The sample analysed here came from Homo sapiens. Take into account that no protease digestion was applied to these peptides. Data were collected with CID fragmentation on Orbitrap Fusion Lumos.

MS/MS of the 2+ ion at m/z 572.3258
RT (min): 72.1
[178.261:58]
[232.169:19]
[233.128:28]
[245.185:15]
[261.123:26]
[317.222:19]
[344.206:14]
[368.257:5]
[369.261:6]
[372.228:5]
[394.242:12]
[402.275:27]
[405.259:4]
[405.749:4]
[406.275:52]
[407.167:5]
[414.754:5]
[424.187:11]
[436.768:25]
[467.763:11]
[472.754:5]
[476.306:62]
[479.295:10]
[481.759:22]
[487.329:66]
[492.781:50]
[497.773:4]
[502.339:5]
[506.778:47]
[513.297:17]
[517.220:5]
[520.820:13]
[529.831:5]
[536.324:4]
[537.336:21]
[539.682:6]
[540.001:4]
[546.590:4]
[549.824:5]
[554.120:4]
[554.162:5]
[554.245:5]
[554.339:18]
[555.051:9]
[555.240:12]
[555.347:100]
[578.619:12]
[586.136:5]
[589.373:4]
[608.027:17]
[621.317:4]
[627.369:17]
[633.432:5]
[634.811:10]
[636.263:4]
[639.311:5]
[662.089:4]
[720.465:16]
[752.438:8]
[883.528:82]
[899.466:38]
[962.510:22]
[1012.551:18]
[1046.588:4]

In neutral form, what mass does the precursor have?
Subtract 1.00728 from the m/z and multiply the result by 2: 1142.637 Da.

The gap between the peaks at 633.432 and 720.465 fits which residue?
The separation is 87.033, consistent with serine (S) at residue mass 87.032.

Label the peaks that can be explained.
- y2+, 245.185
- y5+, 633.432
- y5++, 317.222
- y6+, 720.465
- y7+, 883.528
- y8+, 1046.588
- b2+, 261.123
- b3+, 424.187
- b5+, 639.311
- b7+, 899.466
- b8+, 1012.551
- b8++, 506.778
- y4-H2O+, 487.329
- b8-H2O++, 497.773
- a2+, 233.128
- internal KFIL, 502.339

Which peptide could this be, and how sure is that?
- PYYSKFILI - 99%

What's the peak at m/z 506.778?
m/z 506.778 is labelled b8++, which refers to the first 8 residues (PYYSKFIL), charge 2+.